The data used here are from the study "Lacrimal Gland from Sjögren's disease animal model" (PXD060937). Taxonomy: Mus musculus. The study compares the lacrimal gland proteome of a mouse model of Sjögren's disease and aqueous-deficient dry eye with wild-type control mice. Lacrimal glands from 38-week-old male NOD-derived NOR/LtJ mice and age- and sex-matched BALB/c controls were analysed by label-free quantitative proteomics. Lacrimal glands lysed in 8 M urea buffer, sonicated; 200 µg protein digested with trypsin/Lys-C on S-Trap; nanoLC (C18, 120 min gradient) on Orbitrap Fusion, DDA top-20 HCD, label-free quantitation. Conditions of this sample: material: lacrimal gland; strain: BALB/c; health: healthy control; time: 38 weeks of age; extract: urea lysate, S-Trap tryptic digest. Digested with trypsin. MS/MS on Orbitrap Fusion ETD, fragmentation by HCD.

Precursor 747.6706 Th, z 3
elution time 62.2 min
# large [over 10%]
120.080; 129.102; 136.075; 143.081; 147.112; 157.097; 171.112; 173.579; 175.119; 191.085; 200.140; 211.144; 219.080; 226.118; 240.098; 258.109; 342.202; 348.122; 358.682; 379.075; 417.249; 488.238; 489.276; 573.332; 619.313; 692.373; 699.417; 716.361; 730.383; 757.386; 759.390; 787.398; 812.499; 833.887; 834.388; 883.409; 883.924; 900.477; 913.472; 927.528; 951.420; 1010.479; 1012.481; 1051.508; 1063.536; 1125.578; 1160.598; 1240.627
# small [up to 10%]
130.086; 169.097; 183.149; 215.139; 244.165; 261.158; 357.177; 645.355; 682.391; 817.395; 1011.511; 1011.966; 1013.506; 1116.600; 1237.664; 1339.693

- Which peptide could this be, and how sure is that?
  1. SMEQVC(+45.99)GGDKPYIAPSDLER, 99%

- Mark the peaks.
  136.075 is Imm-Y; 175.119 is y1; 191.085 is a2; 219.080 is b2; 348.122 is b3; 357.177 is int(EQV); 358.682 is y6++; 379.075 is int(C(+45.99)GGD); 417.249 is y3; 619.313 is y5; 716.361 is y6; 759.390 is y14++; 787.398 is y7; 833.887 is y15++; 834.388 is y15++ isotope; 883.409 is y16++; 900.477 is y8; 1011.966 is y18++; 1063.536 is y9; 1160.598 is y10

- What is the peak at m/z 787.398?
  The m/z 787.398 peak is y7, meaning the last 7 residues (APSDLER), charge 1+.